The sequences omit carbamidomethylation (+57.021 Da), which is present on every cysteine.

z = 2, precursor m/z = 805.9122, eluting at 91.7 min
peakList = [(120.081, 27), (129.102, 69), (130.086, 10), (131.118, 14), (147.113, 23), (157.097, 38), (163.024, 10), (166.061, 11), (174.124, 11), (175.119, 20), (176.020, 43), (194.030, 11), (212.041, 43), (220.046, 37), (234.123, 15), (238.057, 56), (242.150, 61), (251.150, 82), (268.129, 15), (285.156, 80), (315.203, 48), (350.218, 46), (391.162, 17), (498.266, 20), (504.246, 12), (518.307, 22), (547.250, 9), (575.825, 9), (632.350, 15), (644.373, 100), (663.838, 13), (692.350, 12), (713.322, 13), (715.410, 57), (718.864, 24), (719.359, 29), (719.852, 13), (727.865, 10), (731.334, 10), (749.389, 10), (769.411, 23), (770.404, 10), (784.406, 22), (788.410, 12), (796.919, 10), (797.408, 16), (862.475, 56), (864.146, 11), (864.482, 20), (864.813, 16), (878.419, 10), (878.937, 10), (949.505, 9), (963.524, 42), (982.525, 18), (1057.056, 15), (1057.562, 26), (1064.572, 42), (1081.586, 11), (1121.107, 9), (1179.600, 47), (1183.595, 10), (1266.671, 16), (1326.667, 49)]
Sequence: (+43.01)-LQFDTTFAPNTGKK
Confidence: 75%
Other candidates: nothing close
Fragment matches: {"147.113": "y1", "644.373": "y6", "715.410": "y7", "862.475": "y8", "963.524": "y9", "1064.572": "y10", "1179.600": "y11", "1326.667": "y12", "663.838": "y12++", "727.865": "y13++", "157.097": "b1", "285.156": "b2", "547.250": "b4", "130.086": "y1-NH3", "315.203": "y3-NH3", "718.864": "y13-H2O++", "719.359": "y13-NH3++", "268.129": "b2-NH3", "731.334": "b6-H2O", "129.102": "a1", "391.162": "int QFD", "498.266": "int PNTGK", "120.081": "Imm-F"}

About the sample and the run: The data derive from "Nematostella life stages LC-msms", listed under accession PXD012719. The sample was obtained from Nematostella vectensis. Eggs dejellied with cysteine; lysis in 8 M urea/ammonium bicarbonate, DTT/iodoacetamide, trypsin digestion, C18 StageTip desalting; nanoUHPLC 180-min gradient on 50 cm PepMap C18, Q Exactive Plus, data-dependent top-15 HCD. Enzyme used for proteolysis: trypsin. Ions fragmented via HCD.